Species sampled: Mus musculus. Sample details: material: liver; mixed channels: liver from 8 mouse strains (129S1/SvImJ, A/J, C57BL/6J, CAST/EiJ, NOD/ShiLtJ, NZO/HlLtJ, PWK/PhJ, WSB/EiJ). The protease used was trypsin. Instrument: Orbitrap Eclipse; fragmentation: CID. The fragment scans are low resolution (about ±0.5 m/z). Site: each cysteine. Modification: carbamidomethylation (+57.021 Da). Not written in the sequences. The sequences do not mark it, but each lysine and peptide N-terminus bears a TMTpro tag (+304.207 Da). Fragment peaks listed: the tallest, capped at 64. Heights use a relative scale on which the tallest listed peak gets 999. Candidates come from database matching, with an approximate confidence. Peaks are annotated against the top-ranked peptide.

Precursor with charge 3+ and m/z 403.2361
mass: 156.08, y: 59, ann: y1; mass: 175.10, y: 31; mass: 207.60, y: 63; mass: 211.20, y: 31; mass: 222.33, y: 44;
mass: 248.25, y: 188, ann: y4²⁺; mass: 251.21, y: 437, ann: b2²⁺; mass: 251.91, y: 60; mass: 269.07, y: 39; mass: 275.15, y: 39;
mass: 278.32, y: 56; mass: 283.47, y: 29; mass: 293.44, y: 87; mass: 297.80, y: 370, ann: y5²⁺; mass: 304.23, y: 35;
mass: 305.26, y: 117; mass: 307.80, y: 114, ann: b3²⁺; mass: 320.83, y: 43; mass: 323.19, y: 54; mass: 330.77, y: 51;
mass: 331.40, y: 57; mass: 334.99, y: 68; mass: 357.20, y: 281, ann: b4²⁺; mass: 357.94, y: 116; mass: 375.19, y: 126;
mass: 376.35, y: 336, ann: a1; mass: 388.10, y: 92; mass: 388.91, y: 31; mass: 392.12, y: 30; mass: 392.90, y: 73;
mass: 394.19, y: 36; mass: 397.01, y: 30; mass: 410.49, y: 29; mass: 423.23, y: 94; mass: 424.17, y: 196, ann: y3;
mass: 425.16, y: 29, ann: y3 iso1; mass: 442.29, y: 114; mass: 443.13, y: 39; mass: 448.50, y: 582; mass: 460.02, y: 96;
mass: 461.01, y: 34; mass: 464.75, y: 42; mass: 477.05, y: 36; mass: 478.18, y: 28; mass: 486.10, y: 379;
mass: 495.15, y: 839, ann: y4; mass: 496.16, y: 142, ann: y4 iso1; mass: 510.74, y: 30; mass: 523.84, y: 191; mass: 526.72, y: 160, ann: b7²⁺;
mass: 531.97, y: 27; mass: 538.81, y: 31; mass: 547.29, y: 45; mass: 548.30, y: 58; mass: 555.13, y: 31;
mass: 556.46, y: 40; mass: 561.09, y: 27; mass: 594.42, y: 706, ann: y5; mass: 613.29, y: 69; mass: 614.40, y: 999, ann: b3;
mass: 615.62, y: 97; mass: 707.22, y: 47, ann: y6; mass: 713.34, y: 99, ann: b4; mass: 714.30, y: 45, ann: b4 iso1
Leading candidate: VPLVAMHH
Estimated confidence: secure
Other contenders: none found
Mods: only the fixed ones; Cleavages seen: 5 of 7; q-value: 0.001; Protein match: Sarcosine dehydrogenase, mitochondrial (Sardh, Q99LB7); Protein positions: 287-294; Taxon: Mus musculus; Observed mass: 1206.686 Da; Cleavage: one end was not made by the enzyme